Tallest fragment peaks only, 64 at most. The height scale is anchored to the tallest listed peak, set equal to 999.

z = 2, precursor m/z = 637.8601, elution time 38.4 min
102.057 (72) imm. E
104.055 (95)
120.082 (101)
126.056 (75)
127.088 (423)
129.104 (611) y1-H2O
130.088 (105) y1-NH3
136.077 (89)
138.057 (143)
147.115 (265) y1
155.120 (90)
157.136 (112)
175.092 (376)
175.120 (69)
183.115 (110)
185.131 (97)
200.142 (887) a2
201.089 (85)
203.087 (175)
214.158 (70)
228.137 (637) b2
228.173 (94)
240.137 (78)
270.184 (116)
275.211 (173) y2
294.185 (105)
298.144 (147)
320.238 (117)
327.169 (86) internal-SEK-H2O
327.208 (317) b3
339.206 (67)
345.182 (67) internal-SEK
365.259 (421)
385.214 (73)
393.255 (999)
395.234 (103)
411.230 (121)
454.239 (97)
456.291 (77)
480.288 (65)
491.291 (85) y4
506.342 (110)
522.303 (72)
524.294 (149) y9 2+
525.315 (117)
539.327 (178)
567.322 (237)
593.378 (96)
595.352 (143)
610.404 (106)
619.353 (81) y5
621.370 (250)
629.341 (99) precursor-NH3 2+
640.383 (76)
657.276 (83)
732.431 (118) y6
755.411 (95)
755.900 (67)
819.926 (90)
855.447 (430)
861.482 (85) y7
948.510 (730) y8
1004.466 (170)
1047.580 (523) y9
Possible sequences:
1) NLVSELQSEKK | 0.50
2) NLVSEIQSEKK | 0.50
These differ only by I and L, which have the same mass.
Observed mass: 1273.706 Da

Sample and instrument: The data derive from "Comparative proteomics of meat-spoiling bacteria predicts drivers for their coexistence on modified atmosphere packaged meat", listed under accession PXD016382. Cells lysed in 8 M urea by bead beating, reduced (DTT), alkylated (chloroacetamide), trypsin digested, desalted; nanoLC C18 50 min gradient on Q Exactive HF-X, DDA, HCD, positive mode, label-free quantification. Sample conditions: material: bacterial cells; medium: meat simulation medium; time: exponential growth phase. Proteolysis was carried out with trypsin. Mass spectrometer Q Exactive HF-X, fragmentation HCD.